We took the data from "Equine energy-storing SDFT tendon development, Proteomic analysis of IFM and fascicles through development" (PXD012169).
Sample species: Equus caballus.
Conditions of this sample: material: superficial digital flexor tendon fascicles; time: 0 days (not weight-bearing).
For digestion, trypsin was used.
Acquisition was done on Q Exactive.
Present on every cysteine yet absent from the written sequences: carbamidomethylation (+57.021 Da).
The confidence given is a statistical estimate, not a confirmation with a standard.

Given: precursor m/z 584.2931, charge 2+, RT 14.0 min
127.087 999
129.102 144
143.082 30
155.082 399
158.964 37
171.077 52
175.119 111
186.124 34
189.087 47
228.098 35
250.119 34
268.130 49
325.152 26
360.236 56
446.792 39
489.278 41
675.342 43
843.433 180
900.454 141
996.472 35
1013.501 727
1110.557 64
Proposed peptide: GPP[+15.9949]GEAGPKGER
Posterior probability: 90%
Other contenders: none in contention
Monoisotopic mass: 1166.5680 Da | Error: +3.1 ppm | Matched intensity: 88% | Bond coverage: 6 of 11 | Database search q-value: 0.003 | Taxon: Equus caballus | Measured neutral mass: 1166.572 Da | Stretches of unproven order: E5-P8, K9-E11
Labelled peaks:
  127.087 a2
  143.082 internal-P[+15.9949]G-CO
  155.082 b2
  171.077 internal-P[+15.9949]G
  175.119 y1
  186.124 internal-KG
  250.119 b3-H2O
  268.130 b3
  325.152 b4
  489.278 y4
  843.433 y8
  900.454 y9
  996.472 y10-NH3
  1013.501 y10
  1110.557 y11